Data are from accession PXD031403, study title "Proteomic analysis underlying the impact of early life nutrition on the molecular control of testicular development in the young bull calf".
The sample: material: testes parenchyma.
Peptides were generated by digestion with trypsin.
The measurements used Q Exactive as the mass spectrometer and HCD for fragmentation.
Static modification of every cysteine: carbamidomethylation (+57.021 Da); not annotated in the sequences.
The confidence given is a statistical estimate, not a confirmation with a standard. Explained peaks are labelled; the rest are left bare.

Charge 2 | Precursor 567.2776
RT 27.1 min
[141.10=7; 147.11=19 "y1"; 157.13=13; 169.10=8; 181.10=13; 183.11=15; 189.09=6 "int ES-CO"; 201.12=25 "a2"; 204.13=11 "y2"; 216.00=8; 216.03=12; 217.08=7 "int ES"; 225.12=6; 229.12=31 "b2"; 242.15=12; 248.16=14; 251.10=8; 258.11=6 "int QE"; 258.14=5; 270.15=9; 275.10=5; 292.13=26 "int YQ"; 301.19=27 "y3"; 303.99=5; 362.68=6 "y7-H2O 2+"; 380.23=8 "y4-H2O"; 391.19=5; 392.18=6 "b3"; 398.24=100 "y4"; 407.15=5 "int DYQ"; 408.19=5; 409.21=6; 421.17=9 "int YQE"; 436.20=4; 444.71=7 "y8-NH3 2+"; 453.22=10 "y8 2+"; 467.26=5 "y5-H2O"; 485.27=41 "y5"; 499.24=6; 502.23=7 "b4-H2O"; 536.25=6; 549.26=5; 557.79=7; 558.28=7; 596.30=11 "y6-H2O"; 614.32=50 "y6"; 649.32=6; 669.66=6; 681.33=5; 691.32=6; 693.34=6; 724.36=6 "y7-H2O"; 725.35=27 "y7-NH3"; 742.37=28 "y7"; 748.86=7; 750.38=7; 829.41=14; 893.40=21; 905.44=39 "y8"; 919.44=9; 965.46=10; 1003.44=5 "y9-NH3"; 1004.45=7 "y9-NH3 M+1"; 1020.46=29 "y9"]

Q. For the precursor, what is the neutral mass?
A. By the relation M = (m/z − 1.00728) × 2, M is 1132.541 Da.

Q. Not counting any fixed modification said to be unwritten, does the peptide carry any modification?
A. No modifications to list.

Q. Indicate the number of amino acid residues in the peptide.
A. 10 residues long.

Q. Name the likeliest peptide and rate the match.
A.
#1 LDYQESPPGK (0.99)

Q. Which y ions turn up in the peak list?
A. y1, y2, y3, y4, y5, y6, y7, y8 and y9.

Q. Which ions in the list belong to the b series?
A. b2 and b3.

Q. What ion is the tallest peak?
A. The ion observed at m/z 398.24 is y4. It represents the last 4 residues (PPGK), charge 1+.

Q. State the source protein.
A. Inter-alpha-trypsin inhibitor heavy chain H4 (ITIH4, Q3T052), residues 898 to 907.